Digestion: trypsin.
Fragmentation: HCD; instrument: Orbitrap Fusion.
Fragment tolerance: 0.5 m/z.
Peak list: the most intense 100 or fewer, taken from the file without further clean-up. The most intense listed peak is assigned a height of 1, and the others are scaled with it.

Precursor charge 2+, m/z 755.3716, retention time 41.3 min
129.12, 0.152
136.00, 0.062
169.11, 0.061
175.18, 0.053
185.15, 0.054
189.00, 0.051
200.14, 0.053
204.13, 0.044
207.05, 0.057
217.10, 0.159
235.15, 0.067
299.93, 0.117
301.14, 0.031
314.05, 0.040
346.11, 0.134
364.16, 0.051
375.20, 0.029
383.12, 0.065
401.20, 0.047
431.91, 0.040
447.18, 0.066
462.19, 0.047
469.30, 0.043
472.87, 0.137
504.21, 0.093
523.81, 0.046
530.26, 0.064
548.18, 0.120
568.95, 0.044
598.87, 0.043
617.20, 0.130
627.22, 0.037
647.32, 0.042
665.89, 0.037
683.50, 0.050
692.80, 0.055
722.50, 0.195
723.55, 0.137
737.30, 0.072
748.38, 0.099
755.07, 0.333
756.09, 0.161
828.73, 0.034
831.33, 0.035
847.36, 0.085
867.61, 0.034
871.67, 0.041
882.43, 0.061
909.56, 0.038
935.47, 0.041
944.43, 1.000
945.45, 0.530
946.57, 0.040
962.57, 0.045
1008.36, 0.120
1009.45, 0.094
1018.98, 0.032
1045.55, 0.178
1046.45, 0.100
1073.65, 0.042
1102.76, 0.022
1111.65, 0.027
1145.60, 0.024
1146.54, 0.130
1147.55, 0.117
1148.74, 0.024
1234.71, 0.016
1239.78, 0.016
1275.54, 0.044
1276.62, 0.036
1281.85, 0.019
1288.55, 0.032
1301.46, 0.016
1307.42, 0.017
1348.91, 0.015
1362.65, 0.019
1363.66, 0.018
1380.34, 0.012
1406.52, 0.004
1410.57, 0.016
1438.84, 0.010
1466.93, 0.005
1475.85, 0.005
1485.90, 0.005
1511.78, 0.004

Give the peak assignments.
{"175.18": "y(1)", "504.21": "y(4)", "617.20": "y(5)", "748.38": "y(6)", "847.36": "y(7)", "944.43": "y(8)", "472.87": "y(8)^2+", "1045.55": "y(9)", "1146.54": "y(10)", "1275.54": "y(11)", "235.15": "b(2)", "364.16": "b(3)", "217.10": "b(2)-H2O", "346.11": "b(3)-H2O", "447.18": "b(4)-H2O", "548.18": "b(5)-H2O", "207.05": "a(2)", "945.45": "y(8) iso1", "1046.45": "y(9) iso1", "1147.55": "y(10) iso1", "1276.62": "y(11) iso1"}

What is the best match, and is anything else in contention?
FSETTPVMINNTR (confidence 0.99)

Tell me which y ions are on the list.
y1, y4, y5, y6, y7, y8, y9, y10 and y11.

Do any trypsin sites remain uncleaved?
None.